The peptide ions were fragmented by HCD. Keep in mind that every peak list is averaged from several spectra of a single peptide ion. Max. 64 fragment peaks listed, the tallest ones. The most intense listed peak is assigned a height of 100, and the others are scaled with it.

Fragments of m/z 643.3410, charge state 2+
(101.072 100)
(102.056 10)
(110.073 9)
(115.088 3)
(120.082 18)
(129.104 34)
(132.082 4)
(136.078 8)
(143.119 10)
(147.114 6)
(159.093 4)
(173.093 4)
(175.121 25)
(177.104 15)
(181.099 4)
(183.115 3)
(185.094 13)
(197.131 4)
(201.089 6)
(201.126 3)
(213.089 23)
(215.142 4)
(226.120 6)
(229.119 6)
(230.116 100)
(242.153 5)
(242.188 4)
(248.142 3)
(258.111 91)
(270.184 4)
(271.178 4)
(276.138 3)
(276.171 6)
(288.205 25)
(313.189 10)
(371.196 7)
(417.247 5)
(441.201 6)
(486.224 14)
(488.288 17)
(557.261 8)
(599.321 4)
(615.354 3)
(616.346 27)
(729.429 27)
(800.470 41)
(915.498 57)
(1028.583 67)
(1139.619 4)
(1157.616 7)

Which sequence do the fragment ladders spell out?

The 2+ precursor ion, m/z 643.3410, has neutral mass 1284.667 Da.

y ions, from the C-terminus, starting at water plus a proton (19.018):
y1 175.121: +156.103 = R
y2 288.205: +113.084 = L/I
y3 417.247: +129.042 = E
y4 488.288: +71.041 = A
y5 616.346: +128.058 = Q
y6 729.429: +113.083 = L/I
y7 800.470: +71.041 = A
y8 915.498: +115.028 = D
y9 1028.583: +113.085 = L/I
The last y ion falls 257.09 short of MH+, which corresponds to perhaps E + Q (order unknown)

b series, read from the N-terminus, beginning at a proton (1.007):
b2 258.111: +257.104 = perhaps A + W, or E + Q (order unknown)
b3 371.196: +113.085 = L/I
b4 486.224: +115.028 = D
b5 557.261: +71.037 = A

Reading, N- to C-terminus: <gap 257.104>LDALQAELR (unresolved stretches are given as masses). I and L are not distinguished.

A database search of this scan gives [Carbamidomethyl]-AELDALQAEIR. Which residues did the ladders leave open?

[Carbamidomethyl]-AE accounts for the 257.104 gap (calc. 257.101).
Its calculated mass is 1284.667 Da, and the precursor gives 1284.667.

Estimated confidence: 98%
Fragment matches: a1+ = 101.072 | imm. E = 102.056 | int. AE-CO = 173.093 | y1+ = 175.121 | int. AE = 201.089 | int. LD-CO = 201.126 | int. LD = 229.119 | a2+ = 230.116 | int. LQ = 242.153 | b2+ = 258.111 | y2-NH3+ = 271.178 | y2+ = 288.205 | int. ALQ = 313.189 | b3+ = 371.196 | y3+ = 417.247 | b4+ = 486.224 | y4+ = 488.288 | b5+ = 557.261 | y5-NH3+ = 599.321 | y5+ = 616.346 | y6+ = 729.429 | y7+ = 800.470 | y8+ = 915.498 | y9+ = 1028.583 | y10-H2O+ = 1139.619